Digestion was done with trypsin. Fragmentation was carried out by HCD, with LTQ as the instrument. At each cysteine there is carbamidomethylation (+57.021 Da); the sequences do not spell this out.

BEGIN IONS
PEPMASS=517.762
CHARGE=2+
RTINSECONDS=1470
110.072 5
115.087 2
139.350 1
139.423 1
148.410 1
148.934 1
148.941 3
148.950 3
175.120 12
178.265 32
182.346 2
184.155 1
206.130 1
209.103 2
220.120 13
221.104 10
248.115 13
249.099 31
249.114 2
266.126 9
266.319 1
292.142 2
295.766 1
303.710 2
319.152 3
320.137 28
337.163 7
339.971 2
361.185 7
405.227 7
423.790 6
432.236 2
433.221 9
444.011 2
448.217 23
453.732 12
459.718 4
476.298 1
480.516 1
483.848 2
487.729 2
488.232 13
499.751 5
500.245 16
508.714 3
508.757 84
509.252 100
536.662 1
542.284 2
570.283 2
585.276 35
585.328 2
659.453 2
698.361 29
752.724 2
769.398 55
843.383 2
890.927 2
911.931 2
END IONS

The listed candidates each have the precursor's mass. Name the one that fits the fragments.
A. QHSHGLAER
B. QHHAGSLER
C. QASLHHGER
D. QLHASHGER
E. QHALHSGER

Candidate E: QHALHSGER.

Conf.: 99%
Marked peaks:
imm H 110.072
y1 175.120
int. HA 209.103
b2-H2O 248.115
b2-NH3 249.099
b2 266.126
b3-H2O 319.152
b3-NH3 320.137
b3 337.163
y3 361.185
b4-H2O 432.236
b4-NH3 433.221
y4 448.217
y8²⁺ 453.732
prec-H2O²⁺ 508.757
prec-NH3²⁺ 509.252
b5-NH3 570.283
y5 585.276
y6 698.361
y7 769.398
b8-NH3 843.383